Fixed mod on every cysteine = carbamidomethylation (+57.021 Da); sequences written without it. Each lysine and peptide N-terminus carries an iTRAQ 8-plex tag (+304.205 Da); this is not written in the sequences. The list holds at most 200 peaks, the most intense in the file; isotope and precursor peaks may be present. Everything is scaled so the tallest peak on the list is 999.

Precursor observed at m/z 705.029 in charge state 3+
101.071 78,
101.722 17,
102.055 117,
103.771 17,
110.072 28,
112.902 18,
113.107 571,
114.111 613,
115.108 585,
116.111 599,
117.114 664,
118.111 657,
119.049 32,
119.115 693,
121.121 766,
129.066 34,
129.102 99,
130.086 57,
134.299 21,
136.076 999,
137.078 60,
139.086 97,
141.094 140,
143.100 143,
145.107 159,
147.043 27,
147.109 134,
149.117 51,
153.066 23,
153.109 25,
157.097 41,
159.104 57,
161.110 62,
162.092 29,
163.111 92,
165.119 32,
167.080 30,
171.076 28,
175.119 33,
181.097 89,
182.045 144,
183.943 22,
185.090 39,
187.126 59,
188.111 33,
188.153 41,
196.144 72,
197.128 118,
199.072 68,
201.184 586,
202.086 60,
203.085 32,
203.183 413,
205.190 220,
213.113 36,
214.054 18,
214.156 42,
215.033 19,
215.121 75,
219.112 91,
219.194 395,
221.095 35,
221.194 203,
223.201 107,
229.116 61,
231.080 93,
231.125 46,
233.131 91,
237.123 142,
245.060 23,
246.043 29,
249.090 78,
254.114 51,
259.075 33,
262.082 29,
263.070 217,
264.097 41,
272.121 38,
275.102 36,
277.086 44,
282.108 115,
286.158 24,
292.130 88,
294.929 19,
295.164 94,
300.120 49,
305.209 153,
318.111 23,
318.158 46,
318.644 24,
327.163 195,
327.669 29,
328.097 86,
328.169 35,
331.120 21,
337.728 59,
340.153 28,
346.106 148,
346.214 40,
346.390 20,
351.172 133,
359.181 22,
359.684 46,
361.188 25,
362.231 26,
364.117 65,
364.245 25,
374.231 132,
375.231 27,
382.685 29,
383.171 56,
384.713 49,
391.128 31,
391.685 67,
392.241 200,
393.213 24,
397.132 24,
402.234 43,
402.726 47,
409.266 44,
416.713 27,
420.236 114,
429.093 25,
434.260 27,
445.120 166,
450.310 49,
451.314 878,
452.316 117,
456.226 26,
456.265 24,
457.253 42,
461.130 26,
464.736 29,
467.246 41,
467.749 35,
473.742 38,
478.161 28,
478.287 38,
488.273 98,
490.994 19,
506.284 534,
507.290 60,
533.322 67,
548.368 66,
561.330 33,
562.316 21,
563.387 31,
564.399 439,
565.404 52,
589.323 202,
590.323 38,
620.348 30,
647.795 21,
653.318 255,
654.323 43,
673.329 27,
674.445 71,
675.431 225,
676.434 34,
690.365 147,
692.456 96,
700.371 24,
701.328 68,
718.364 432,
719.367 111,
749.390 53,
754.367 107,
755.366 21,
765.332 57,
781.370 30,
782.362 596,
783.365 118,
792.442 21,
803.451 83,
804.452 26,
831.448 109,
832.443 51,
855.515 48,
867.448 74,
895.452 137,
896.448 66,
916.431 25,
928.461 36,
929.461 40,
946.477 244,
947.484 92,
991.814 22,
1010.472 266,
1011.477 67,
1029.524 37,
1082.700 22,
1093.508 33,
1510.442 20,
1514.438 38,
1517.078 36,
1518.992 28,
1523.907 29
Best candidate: SNM(ox)EIDM(ox)TYQLK [99%]
Mods: oxidation on M3 and oxidation on M7 | Monoisotopic mass: 2112.0693 Da | Backbone bonds with an ion: 10 of 11 | Source protein: Rho-associated protein kinase 2 (Rock2, Q62868) | Position in protein: 684-695 | Order not shown by the fragments: M7-T8
Peak labels:
101.071,Q immonium
102.055,E immonium
113.107,reporter ion
114.111,reporter ion
115.108,reporter ion
116.111,reporter ion
117.114,reporter ion
118.111,reporter ion
119.115,reporter ion
121.121,reporter ion
136.076,Y immonium
137.078,Y immonium M+1
305.209,cleaved tag
346.106,internal-DM(ox)T-H2O
364.117,internal-DM(ox)T
364.245,a1
391.128,internal-NM(ox)E
392.241,b1
451.314,y1
452.316,y1 M+1
478.287,a2
488.273,b2-H2O
506.284,b2
507.290,b2 M+1
564.399,y2
565.404,y2 M+1
589.323,b3-CH4SO
590.323,b3-CH4SO M+1
653.318,b3
654.323,b3 M+1
674.445,y3-H2O
675.431,y3-NH3
676.434,y3-NH3 M+1
692.456,y3
718.364,b4-CH4SO
719.367,b4-CH4SO M+1
754.367,a4
755.366,a4 M+1
765.332,b4-NH3
782.362,b4
783.365,b4 M+1
831.448,b5-CH4SO
832.443,b5-CH4SO M+1
855.515,y4
867.448,a5
895.452,b5
896.448,b5 M+1
946.477,b6-CH4SO
947.484,b6-CH4SO M+1
1010.472,b6
1011.477,b6 M+1
1093.508,b7-CH4SO

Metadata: This one is from Rattus rattus. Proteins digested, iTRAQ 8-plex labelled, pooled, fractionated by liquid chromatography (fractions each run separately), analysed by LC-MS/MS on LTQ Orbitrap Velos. Sample details: material: INS-1E insulinoma cells; strain: INS-1E. Proteins were cut into peptides with trypsin. Instrument: LTQ Orbitrap Velos (fragmentation by HCD).